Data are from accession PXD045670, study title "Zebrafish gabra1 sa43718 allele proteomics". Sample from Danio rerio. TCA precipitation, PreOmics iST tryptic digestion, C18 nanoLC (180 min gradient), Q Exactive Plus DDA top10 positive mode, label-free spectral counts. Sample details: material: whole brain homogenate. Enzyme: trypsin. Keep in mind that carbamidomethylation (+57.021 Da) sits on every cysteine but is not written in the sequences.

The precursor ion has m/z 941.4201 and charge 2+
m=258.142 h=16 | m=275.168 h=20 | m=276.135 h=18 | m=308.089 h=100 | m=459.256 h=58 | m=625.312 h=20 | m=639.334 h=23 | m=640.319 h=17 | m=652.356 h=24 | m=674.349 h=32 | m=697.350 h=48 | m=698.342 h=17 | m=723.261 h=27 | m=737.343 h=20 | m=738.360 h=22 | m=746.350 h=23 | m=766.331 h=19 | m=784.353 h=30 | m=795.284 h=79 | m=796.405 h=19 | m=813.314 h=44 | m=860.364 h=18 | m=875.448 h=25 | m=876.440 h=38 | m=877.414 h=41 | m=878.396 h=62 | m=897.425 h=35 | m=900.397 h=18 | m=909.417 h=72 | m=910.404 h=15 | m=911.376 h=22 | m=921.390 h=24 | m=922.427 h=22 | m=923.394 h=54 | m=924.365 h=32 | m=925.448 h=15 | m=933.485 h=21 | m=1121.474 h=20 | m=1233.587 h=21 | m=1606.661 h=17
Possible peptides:
  M(ox)KDEENGEHVGTTYQK [near certain]
Modifications: oxidation on M1
Formula: C77H120N22O31S
Theoretical neutral mass: 1880.8211 Da
Precursor mass error: +2.4 ppm
Observed mass: 1880.826 Da
Residues whose order the peaks leave open: M1-K2, N6-E8, T12-Y14, Q15-K16
Fragment matches:
- y2-NH3+, 258.142
- y2+, 275.168
- b2+, 276.135
- y5+, 640.319
- y6+, 697.350
- y13-H2O++, 737.343
- y13++, 746.350
- y7+, 796.405
- p-CH4SO++, 909.417
- y8+, 933.485
- b10-CH4SO+, 1121.474
- y11+, 1233.587
- y14+, 1606.661